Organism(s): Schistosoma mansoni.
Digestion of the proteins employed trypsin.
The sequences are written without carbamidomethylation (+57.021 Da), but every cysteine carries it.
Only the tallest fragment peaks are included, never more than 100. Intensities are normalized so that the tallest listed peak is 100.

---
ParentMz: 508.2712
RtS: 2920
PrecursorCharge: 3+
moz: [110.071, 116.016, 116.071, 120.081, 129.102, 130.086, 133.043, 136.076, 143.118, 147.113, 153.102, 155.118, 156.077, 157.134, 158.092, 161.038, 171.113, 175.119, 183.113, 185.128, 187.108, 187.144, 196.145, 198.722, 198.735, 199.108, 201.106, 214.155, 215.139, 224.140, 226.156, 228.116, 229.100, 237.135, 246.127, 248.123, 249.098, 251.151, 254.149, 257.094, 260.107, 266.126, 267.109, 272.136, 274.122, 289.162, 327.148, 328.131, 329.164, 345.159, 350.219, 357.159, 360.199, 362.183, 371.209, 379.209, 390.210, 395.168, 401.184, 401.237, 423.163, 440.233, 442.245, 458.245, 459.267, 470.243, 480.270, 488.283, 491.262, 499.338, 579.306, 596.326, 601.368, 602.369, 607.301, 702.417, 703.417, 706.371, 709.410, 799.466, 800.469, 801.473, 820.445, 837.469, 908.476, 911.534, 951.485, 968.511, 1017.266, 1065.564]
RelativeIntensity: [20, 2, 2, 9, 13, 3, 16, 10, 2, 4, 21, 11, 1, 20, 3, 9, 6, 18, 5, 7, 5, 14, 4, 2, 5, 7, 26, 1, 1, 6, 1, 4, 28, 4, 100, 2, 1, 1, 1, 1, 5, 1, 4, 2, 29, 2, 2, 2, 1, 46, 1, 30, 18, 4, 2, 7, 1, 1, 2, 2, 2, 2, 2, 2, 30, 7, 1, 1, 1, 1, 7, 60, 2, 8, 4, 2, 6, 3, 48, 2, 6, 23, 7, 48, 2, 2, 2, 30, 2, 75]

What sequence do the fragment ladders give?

Precursor neutral mass is 1521.792 Da (m/z 508.2712, charge state 3+).

The y ions, taken from the C-terminus, build up from water plus a proton (19.018):
y1 175.119: +156.101 = R
y2 289.162: +114.043 = N
y3 360.199: +71.037 = A
y4 459.267: +99.068 = V
y5 596.326: +137.059 = H
y6 709.410: +113.084 = L/I
y7 837.469: +128.059 = Q
y8 968.511: +131.042 = M
y9 1065.564: +97.053 = P
Step from the final y ion to the whole peptide (MH+): 457.24 = a stretch of undetermined residues

b series, reading in from the N-terminus, initial value a proton (1.007):
b2 274.122: +273.115 = a gap consistent with C(+57.02) + L/I, or S + W
b3 345.159: +71.037 = A
b4 458.245: +113.086 = L/I

That gives <273.115>ALPMQLHVANR; these steps do not settle the rest. Leu and Ile weigh the same, so both are written L.

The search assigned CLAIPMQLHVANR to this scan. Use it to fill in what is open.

273.115: C[+57.0215]L, 273.115 by calculation
Whole peptide: calculated 1521.791 Da, measured 1521.792.

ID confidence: very high
Ion assignments: 110.071 is imm H | 133.043 is a1 | 143.118 is internal-VA-CO | 157.134 is internal-LA-CO | 158.092 is y1-NH3 | 171.113 is internal-VA | 175.119 is y1 | 185.128 is internal-LA | 201.106 is internal-PM-CO | 229.100 is internal-PM | 237.135 is internal-HV | 246.127 is a2 | 251.151 is internal-LH | 260.107 is internal-MQ | 272.136 is y2-NH3 | 274.122 is b2 | 289.162 is y2 | 327.148 is b3-H2O | 345.159 is b3 | 350.219 is internal-LHV | 357.159 is internal-PMQ | 360.199 is y3 | 379.209 is internal-QLH | 440.233 is b4-H2O | 442.245 is y4-NH3 | 458.245 is b4 | 459.267 is y4 | 470.243 is internal-IPMQ | 579.306 is y5-NH3 | 596.326 is y5 | 607.301 is internal-PMQLH | 706.371 is internal-PMQLHV | 709.410 is y6 | 820.445 is y7-NH3 | 837.469 is y7 | 951.485 is y8-NH3 | 968.511 is y8 | 1065.564 is y9
Another precursor seems to contribute: TLPTLLAER, 2+, precursor 507.30. Ions: 215.139 is b2 | 488.283 is y4 | 601.368 is y5 | 702.417 is y6 | 799.466 is y7